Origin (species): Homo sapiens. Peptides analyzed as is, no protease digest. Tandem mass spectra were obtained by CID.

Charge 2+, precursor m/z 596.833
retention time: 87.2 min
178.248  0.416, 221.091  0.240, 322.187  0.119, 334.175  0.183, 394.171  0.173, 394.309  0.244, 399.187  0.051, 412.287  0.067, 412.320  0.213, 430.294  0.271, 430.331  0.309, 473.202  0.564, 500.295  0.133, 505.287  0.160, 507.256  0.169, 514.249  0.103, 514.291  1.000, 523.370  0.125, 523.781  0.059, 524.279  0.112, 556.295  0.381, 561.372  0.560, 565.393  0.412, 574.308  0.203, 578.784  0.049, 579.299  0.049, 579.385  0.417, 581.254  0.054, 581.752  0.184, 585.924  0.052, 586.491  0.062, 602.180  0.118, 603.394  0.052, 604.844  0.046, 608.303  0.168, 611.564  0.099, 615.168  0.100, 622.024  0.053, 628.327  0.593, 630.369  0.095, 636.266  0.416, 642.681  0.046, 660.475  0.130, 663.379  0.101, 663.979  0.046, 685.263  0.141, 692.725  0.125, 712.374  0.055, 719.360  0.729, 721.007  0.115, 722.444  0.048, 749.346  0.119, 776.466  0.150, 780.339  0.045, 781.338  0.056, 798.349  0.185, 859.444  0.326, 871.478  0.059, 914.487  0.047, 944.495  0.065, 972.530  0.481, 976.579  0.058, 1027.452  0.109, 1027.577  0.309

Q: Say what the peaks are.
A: 322.187 -> y2, 663.379 -> y5, 776.466 -> y6, 976.579 -> y8, 871.478 -> b8, 1027.577 -> b9, 514.291 -> b9++, 399.187 -> b4-H2O, 505.287 -> b9-H2O++

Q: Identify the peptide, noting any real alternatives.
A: SESIIEVLRF - firm
Looks chimeric with: SYM[+15.9949]WTINNF, 2+, precursor 596.26. Ions: 394.171 -> y3, 507.256 -> y4, 608.303 -> y5, 685.263 -> b5, 798.349 -> b6